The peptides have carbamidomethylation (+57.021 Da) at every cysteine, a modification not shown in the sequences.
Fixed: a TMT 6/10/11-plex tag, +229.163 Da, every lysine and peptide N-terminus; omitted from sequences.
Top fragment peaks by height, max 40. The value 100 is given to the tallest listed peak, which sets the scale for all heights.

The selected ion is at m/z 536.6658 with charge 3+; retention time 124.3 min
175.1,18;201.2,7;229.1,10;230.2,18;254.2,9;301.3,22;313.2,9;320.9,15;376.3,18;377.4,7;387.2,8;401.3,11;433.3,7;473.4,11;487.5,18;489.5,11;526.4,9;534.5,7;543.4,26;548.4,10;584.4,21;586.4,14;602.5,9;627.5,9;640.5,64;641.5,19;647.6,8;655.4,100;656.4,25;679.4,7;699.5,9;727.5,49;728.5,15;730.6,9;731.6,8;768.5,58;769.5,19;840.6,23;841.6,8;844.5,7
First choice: APWALLSPGVLVR (99%)
Modified residues: only the fixed ones; Theoretical neutral mass: 1606.9762 Da; Mass error: -0.4 ppm; Explained intensity: 69%; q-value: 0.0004; Species: Homo sapiens; Order not shown by the fragments: P2-W3, G9-V10, L11-V12
Peak identities:
175.1  y1
301.3  b1
320.9  y6^2
387.2  y3
526.4  y5-NH3
543.4  y5
584.4  b3
602.5  b10-H2O^2
640.5  y6
641.5  y6 13C
655.4  b4
656.4  b4 13C
727.5  y7
728.5  y7 13C
768.5  b5
769.5  b5 13C
840.6  y8
841.6  y8 13C

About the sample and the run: The material is from Homo sapiens. The peptides result from digestion with trypsin. Instrument used: Orbitrap Fusion. Fragmentation used: HCD. Fragment tolerance: 0.5 m/z.